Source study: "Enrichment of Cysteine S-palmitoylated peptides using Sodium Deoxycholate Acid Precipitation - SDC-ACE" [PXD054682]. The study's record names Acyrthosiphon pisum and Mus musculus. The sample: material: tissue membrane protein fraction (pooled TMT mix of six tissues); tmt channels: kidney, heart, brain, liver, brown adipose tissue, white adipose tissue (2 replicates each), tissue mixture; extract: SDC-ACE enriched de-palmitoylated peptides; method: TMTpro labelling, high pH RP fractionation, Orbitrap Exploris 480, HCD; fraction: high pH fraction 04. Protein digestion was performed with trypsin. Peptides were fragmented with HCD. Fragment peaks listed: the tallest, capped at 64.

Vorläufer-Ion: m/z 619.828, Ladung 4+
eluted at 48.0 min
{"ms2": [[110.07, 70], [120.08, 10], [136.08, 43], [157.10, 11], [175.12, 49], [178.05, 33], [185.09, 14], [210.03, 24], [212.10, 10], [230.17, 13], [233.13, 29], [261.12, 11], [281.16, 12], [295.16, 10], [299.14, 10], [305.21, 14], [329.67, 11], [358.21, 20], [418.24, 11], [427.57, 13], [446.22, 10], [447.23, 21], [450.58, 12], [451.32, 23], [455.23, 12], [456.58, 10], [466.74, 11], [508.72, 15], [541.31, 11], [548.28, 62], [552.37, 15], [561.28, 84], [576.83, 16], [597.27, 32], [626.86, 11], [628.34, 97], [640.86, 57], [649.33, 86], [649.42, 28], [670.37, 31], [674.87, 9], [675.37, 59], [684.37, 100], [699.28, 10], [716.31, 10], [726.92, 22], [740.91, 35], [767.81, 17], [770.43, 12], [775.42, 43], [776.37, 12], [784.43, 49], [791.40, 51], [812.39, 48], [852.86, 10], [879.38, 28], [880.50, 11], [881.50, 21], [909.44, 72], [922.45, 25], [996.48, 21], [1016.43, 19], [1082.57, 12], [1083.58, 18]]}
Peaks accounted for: 110.07 imm. H | 136.08 imm. Y | 157.10 int SP-28 | 175.12 y1 | 185.09 int SP | 233.13 int PY-28 | 261.12 int PY | 305.21 tag ion | 427.57 b9^3 | 446.22 y8-18^2 | 447.23 y4 | 455.23 y8^2 | 456.58 b10^3 | 541.31 b7^2 | 548.28 y5 | 576.83 b8^2 | 640.86 b9^2 | 649.33 y6 | 675.37 b10-18^2 | 684.37 b10^2 | 740.91 b11^2 | 775.42 b12-18^2 | 784.43 b12^2 | 812.39 y7 | 909.44 y8 | 996.48 y9
Putative IDs:
- (tmtpro)-GHLSRPEAQSLSPYTTSANR, probability 99%
Mods: a TMTpro tag on the N-terminus | Chemical formula: C99[13C]7H171N31[15N]2O35 | Calculated monoisotopic mass: 2475.2791 Da | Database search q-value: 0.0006